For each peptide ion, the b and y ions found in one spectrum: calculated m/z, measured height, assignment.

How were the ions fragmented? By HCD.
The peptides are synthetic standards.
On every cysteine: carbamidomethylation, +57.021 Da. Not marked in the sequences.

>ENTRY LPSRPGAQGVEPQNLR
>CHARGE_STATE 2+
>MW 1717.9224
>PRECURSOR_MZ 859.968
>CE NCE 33
M/Z,Abund,label
175.119,999,y1
211.144,55,b2
288.203,110,y2
454.277,468,b4
546.793,44,b11^2+
627.357,999,y5
633.333,93,y12^2+
679.389,42,b7
711.384,51,y13^2+
716.371,64,b14^2+
754.900,62,y14^2+
756.400,78,y6
803.426,55,y15^2+
912.490,169,y8
963.537,136,b10
1040.548,75,y9
1092.580,997,b11
1111.585,70,y10
1168.607,66,y11
1265.660,978,y12
1317.691,106,b13
1431.734,62,b14
1544.818,107,b15
END

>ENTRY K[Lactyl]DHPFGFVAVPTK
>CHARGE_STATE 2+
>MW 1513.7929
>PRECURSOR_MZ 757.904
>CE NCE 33
M/Z,Abund,label
147.113,226,y1
248.160,333,y2
316.150,39,b2
345.213,999,y3
444.282,67,y4
451.214,23,b7^2+
453.209,292,b3
500.748,49,b8^2+
515.319,35,y5
531.803,26,y10^2+
536.267,13,b9^2+
550.262,16,b4
600.332,49,y11^2+
614.387,13,y6
697.330,48,b5
754.352,50,b6
761.456,9,y7
818.477,32,y8
901.420,225,b7
965.545,32,y9
1000.489,243,b8
1062.598,214,y10
1071.526,592,b9
1170.594,455,b10
1267.647,22,b11
END

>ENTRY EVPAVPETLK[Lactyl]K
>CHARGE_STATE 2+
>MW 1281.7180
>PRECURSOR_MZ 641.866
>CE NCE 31
M/Z,Abund,label
147.113,235,y1
229.118,178,b2
326.171,21,b3
347.229,66,y2
394.232,115,y6^2+
397.208,76,b4
443.766,33,y7^2+
460.313,22,y3
496.277,49,b5
527.811,329,y9^2+
561.361,59,y4
787.456,999,y6
886.524,157,y7
936.504,1,b9
957.562,83,y8
1054.614,164,y9
END

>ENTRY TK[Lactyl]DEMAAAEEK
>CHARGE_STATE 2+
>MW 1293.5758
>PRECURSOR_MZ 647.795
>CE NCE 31
M/Z,Abund,label
147.113,625,y1
276.155,361,y2
302.171,560,b2
375.179,27,y7^2+
405.198,300,y3
417.198,311,b3
476.235,165,y4
546.241,152,b4
547.272,369,y5
574.742,15,b10^2+
597.271,95,y10^2+
677.281,8,b5
749.350,252,y7
819.355,82,b7
878.392,244,y8
993.419,999,y9
1019.435,26,b9
1148.478,83,b10
1193.535,35,y10
END

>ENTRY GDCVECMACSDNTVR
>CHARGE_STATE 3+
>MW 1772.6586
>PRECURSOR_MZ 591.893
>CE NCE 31
M/Z,Abund,label
173.056,224,b2
175.119,760,y1
274.187,97,y2
333.086,384,b3
375.235,179,y3
426.187,183,y7^2+
432.155,156,b4
461.706,19,y8^2+
489.278,654,y4
561.197,131,b5
604.305,430,y5
607.242,10,y10^2+
691.337,999,y6
721.228,218,b6
851.368,996,y7
852.268,177,b7
922.405,231,y8
923.306,48,b8
1053.445,89,y9
1213.476,6,y10
1342.518,14,y11
END

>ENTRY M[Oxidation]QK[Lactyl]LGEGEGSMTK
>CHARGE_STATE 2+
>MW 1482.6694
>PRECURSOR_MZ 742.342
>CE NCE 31
M/Z,Abund,label
147.113,392,y1
248.160,305,y2
276.101,396,b2
355.163,178,y7^2+
379.201,100,y3
466.233,167,y4
476.217,609,b3
523.254,172,y5
589.301,202,b4
604.795,24,y11^2+
652.297,41,y6
709.319,436,y7
775.365,50,b6
838.361,128,y8
895.383,999,y9
1008.467,500,y10
1105.483,28,b10
1208.583,509,y11
END

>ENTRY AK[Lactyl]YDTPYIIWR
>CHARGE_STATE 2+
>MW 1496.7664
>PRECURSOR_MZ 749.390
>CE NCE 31
M/Z,Abund,label
175.119,423,y1
272.160,999,b2
361.198,177,y2
424.245,12,y6^2+
435.224,95,b3
474.282,210,y3
550.251,38,b4
569.295,32,b9^2+
587.366,39,y4
651.298,47,b5
662.335,45,b10^2+
748.351,17,b6
847.482,428,y6
948.530,291,y7
1024.499,18,b8
1063.557,250,y8
1226.620,600,y9
1323.662,6,b10
END

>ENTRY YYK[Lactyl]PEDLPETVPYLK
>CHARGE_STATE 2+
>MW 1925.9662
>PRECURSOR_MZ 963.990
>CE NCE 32
M/Z,Abund,label
147.113,447,y1
260.197,183,y2
327.134,410,b2
491.232,117,b7^2+
520.313,816,y4
527.250,999,b3
530.308,19,y9^2+
604.280,16,b9^2+
619.381,111,y5
720.429,249,y6
753.345,139,b5
800.927,26,y13^2+
946.524,507,y8
1059.609,229,y9
1078.509,36,b8
1174.635,89,y10
1303.678,62,y11
1308.599,28,b10
1400.731,866,y12
1600.847,18,y13
END